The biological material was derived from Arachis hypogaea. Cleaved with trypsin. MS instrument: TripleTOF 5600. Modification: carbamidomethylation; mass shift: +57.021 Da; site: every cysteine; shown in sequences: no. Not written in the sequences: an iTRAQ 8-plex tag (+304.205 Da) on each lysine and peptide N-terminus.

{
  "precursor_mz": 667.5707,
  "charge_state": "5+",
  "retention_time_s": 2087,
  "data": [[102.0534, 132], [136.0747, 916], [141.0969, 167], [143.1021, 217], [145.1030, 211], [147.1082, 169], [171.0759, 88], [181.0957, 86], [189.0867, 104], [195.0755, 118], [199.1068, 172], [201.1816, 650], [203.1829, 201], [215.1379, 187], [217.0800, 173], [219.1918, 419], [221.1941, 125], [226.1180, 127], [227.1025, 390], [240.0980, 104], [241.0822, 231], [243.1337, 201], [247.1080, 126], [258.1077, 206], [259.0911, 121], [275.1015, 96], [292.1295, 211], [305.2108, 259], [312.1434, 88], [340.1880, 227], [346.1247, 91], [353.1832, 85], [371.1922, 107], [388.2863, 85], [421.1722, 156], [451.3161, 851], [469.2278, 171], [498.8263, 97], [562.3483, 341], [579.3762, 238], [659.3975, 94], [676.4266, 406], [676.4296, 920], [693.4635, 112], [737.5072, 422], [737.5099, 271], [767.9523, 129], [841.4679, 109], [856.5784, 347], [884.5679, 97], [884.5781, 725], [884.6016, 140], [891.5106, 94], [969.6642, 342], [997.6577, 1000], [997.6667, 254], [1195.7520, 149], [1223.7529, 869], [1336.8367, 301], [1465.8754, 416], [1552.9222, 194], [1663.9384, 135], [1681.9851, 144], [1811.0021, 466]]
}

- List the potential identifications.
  {"KFLPELESEEYQELVTNPQK": 0.99}

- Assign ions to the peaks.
  y1+ 451.3161, y2+ 579.3762, y3+ 676.4296, y5+ 891.5106, b1+ 737.5099, b2+ 884.5781, b3+ 997.6667, b5+ 1223.7529, b6+ 1336.8367, b7+ 1465.8754, b8+ 1552.9222, b9+ 1681.9851, b9++ 841.4679, b10+ 1811.0021, y2-NH3+ 562.3483, y3-NH3+ 659.3975, b8-H2O++ 767.9523, b9-H2O+ 1663.9384, a2+ 856.5784, a3+ 969.6642, int(ES-CO) 189.0867, int(PE-CO) 199.1068, int(EL-CO) 215.1379, int(ES) 217.0800, int(PQ) 226.1180, int(PE) 227.1025, int(QE-H2O) 240.0980, int(EE-H2O) 241.0822, int(EL) 243.1337, int(QE) 258.1077, int(EE) 259.0911, int(YQ) 292.1295, int(LPE) 340.1880, int(ESE) 346.1247, int(QEL-H2O) 353.1832, int(QEL) 371.1922, int(EYQ) 421.1722, int(PELE) 469.2278, Imm-E 102.0534, Imm-Y 136.0747, tag ion 305.2108

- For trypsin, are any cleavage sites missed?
  Yes; the enzyme missed 1, after K1.

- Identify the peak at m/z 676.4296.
  The peak at m/z 676.4296 is the ion y3+, which here means the last 3 residues (PQK), charge 1+.

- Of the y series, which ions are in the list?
  y1, y2, y3 and y5.

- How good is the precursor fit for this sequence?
  Theoretical m/z 667.5727; mass error -3.0 ppm.